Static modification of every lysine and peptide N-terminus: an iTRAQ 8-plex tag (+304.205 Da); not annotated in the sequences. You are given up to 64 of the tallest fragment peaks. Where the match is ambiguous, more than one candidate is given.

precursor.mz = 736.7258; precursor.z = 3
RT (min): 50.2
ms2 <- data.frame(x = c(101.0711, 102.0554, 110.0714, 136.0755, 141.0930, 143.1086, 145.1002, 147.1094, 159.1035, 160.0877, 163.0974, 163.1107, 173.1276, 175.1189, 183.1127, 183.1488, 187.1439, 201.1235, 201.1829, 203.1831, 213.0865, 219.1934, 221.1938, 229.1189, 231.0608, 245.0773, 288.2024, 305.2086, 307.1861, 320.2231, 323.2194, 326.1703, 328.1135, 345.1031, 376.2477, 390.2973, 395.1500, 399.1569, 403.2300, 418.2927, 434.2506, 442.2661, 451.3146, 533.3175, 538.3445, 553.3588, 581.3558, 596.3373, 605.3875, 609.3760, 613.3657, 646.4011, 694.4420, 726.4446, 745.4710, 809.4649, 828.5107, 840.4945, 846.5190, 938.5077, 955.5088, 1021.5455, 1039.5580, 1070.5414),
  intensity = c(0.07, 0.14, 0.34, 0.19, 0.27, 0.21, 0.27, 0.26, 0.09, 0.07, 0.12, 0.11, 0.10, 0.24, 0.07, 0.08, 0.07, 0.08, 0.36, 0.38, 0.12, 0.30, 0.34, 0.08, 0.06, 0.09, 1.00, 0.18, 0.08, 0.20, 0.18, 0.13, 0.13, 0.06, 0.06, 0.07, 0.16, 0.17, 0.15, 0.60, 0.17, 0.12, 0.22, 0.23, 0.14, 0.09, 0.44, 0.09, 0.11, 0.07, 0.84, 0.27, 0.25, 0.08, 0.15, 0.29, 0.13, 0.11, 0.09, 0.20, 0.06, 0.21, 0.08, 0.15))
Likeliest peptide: LYIDETVN[Deamidated]DNIPLN[Deamidated]LR
Assignment confidence: 98%
Alternatives: n/a
Modifications: deamidation on N8 and deamidation on N14 | Molecular formula: C91[13C]7H158N23[15N]O33 | Theoretical neutral mass: 2207.1628 Da | Mass error: -3.3 ppm | Intensity explained: 49% | Observed mass: 2207.156 Da
Peak assignments:
175.1189 y1
288.2024 y2
403.2300 y3
613.3657 y5
307.1861 y5++
726.4446 y6
840.4945 y7
955.5088 y8
1070.5414 y9
418.2927 b1
581.3558 b2
694.4420 b3
809.4649 b4
938.5077 b5
1039.5580 b6
596.3373 y5-NH3
1021.5455 b6-H2O
390.2973 a1
553.3588 a2
173.1276 internal-TV-CO
183.1127 internal-TV-H2O
201.1235 internal-TV
229.1189 internal-ID
231.0608 internal-N[Deamidated]D
245.0773 internal-DE
326.1703 internal-PLN[Deamidated]
345.1031 internal-N[Deamidated]DN
102.0554 imm E
136.0755 imm Y

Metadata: Conditions of this sample: organism: Mus musculus; strain: C57BL/6; material: circulating small extracellular vesicles from blood; extract: ultracentrifugation-purified small extracellular vesicles, tryptic peptides; diet: control diet and high fat diet samples mixed (iTRAQ). Proteins were cut into peptides with trypsin. The measurements were made on Q Exactive.